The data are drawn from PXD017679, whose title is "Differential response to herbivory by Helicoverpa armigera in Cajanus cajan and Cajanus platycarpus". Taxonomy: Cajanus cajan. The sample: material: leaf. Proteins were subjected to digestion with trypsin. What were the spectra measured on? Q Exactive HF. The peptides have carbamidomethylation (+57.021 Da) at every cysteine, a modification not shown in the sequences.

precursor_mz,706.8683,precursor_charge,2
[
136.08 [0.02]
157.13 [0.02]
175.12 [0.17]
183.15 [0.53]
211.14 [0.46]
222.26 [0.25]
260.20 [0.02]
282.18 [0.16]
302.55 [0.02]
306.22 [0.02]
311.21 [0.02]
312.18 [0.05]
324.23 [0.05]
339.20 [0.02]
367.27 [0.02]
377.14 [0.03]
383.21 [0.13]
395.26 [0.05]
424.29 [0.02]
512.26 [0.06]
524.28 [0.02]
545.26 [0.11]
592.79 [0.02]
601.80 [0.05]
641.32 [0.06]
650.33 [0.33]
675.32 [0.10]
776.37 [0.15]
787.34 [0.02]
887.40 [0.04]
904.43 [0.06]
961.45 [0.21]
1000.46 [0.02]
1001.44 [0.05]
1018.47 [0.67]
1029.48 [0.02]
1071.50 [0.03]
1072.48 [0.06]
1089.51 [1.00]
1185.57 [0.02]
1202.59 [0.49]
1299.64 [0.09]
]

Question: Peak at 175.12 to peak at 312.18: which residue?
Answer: Here the gap is 137.06, a match for histidine (H) with its residue mass of 137.06.

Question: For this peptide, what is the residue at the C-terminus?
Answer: It is arginine (R).

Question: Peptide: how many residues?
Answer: Its length is 13 residues.

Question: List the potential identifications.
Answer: IPLAGGQTYEAHR (confident)

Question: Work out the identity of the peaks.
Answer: Imm-Y (136.08); y1 (175.12); a2 (183.15); b2 (211.14); int(PLA) (282.18); b3-H2O (306.22); y2 (312.18); b3 (324.23); int(PLAG) (339.20); a4 (367.27); y3 (383.21); b4 (395.26); y4 (512.26); int(PLAGGQ) (524.28); y10++ (545.26); y11-H2O++ (592.79); y11++ (601.80); y12-H2O++ (641.32); y12++ (650.33); y5 (675.32); y6 (776.37); y7-NH3 (887.40); y7 (904.43); y8 (961.45); y9-H2O (1000.46); y9-NH3 (1001.44); y9 (1018.47); y10-H2O (1071.50); y10-NH3 (1072.48); y10 (1089.51); y11-NH3 (1185.57); y11 (1202.59); y12 (1299.64)

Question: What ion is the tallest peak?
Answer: m/z 1089.51, ion y10, the last 10 residues (AGGQTYEAHR), charge 1+.

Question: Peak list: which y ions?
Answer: y1, y2, y3, y4, y5, y6, y7, y8, y9, y10, y11 and y12.

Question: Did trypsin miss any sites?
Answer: No missed cleavages.

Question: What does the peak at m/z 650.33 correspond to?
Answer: The peak at m/z 650.33 is the ion y12++, which here means the last 12 residues (PLAGGQTYEAHR), charge 2+.